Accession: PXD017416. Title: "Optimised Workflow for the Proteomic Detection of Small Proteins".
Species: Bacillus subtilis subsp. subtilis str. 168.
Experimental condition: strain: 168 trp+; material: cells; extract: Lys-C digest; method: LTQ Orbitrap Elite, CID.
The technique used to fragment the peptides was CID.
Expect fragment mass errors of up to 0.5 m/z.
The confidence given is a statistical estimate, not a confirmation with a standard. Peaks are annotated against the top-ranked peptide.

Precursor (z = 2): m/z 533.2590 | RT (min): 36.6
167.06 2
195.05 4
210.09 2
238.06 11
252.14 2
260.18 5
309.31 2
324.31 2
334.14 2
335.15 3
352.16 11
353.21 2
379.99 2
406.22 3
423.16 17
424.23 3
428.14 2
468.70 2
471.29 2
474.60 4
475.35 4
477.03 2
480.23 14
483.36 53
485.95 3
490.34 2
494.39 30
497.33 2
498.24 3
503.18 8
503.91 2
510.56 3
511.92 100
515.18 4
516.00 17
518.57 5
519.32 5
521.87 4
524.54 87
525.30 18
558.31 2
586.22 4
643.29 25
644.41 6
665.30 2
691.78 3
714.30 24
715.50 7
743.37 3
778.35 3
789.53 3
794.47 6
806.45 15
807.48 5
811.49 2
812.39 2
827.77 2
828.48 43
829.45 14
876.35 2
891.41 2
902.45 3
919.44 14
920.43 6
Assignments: 210.09 (a2), 238.06 (b2), 260.18 (y2), 334.14 (b3-H2O), 335.15 (b3-NH3), 352.16 (b3), 353.21 (b3 isotope), 423.16 (b4 or y3), 480.23 (y4), 483.36 (y8++), 524.54 (precursor-H2O++), 586.22 (b5), 643.29 (y5 or b6), 714.30 (y6), 715.50 (y6 isotope), 778.35 (a7), 806.45 (b7), 807.48 (b7 isotope), 828.48 (y7), 829.45 (y7 isotope), 891.41 (a8), 902.45 (b8-NH3), 919.44 (b8), 920.43 (b8 isotope)
Matches:
1) [+43.0058]-GHNAYGYLK [85%]
Mods: carbamylation on the N-terminus | Calculated monoisotopic mass: 1064.5039 Da | Share of listed intensity explained: 58% | Cleavages seen: 6 of 8 | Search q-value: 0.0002 | Protein: Peptide chain release factor 2 (prfB, P28367) | Location: 184-192 | Organism: Bacillus subtilis | Measured neutral mass: 1064.503 Da | Order not fixed by the main ion series: A4-Y5, G6-Y7